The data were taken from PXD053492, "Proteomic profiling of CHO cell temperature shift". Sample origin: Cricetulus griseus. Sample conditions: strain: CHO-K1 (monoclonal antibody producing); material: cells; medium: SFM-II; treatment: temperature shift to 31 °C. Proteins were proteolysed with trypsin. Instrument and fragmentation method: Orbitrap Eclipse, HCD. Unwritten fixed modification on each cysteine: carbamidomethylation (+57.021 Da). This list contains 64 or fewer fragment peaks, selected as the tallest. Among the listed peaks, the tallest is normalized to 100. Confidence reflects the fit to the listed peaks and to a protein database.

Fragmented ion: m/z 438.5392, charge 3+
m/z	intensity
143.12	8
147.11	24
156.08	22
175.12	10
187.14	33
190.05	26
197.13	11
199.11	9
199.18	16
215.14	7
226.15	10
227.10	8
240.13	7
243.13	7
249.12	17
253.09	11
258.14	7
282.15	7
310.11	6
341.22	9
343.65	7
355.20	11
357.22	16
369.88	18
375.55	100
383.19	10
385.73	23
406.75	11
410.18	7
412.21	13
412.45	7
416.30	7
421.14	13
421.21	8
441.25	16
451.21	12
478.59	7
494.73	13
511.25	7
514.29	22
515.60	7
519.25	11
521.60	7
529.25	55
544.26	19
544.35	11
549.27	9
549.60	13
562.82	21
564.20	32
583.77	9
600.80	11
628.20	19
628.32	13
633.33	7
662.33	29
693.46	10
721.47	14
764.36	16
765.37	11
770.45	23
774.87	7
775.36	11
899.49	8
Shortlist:
1) FENSAHVPCPR (90%)
Modified residues: only the fixed ones
Chemical formula: C56H84N18O17S
Precursor mass error: -1.9 ppm
Explained intensity: 16%
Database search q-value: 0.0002
Observed mass: 1312.596 Da
Residues the ladder does not order: N3-A5, P8-P10
Peak annotations:
ion	m/z
y1	175.12
a2	249.12
b6(2+)	343.65
y6(2+)	383.19
y4-H2O	511.25
y9(2+)	519.25
y4	529.25
y10(2+)	583.77
y5	628.32
y6	765.37